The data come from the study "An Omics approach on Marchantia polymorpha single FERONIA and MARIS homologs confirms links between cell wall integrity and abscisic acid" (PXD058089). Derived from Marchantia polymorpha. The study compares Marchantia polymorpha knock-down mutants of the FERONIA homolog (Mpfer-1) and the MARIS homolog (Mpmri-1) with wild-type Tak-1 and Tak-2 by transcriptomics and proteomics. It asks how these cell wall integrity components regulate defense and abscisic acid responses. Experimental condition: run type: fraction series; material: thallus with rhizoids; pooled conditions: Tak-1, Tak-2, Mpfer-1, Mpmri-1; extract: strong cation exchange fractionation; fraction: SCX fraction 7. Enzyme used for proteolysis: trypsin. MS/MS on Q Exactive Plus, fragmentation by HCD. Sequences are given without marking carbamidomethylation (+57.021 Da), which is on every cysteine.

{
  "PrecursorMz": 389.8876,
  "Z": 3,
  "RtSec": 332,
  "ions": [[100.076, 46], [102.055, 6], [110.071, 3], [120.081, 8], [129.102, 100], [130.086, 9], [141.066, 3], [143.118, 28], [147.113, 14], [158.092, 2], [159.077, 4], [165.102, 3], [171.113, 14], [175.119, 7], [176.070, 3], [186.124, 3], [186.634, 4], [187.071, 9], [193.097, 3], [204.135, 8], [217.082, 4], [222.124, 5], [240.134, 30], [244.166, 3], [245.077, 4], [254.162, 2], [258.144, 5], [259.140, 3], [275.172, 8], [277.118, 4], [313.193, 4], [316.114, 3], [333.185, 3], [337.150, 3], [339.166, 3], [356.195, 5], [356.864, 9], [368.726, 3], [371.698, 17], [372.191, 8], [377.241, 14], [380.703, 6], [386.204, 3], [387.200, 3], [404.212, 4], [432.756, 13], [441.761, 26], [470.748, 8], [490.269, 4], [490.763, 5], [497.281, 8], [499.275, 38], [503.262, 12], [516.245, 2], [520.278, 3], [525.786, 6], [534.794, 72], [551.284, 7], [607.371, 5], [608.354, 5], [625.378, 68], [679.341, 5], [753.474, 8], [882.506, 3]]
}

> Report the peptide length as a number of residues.
Its length is 11 residues.

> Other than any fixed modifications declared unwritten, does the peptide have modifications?
No reportable modification.

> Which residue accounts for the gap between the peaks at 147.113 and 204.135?
The gap equals 57.022 and corresponds to glycine (G), which has a residue mass of 57.021.

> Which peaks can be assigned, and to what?
m/z 147.113: y1 +K
m/z 204.135: y2 +G
m/z 275.172: y3 +A
m/z 625.378: y6 +PRP
m/z 313.193: y6 2+
m/z 753.474: y7 +K
m/z 377.241: y7 2+
m/z 441.761: y8 2+ +E
m/z 499.275: y9 2+ +D
m/z 333.185: y9 3+
m/z 534.794: y10 2+ +A
m/z 356.864: y10 3+
m/z 171.113: b2 +VA
m/z 129.102: y1-H2O
m/z 130.086: y1-NH3
m/z 186.124: y2-H2O
m/z 608.354: y6-NH3
m/z 368.726: y7-NH3 2+
m/z 432.756: y8-H2O 2+
m/z 490.269: y9-H2O 2+
m/z 490.763: y9-NH3 2+
m/z 525.786: y10-H2O 2+
m/z 143.118: a2
m/z 258.144: a3
m/z 159.077: AD-CO internal
m/z 187.071: AD internal
m/z 217.082: DE-CO internal
m/z 245.077: DE internal
m/z 254.162: PR internal
m/z 316.114: ADE internal
m/z 102.055: E immonium

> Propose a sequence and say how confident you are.
VADEKPRPAGK [confident, 99%]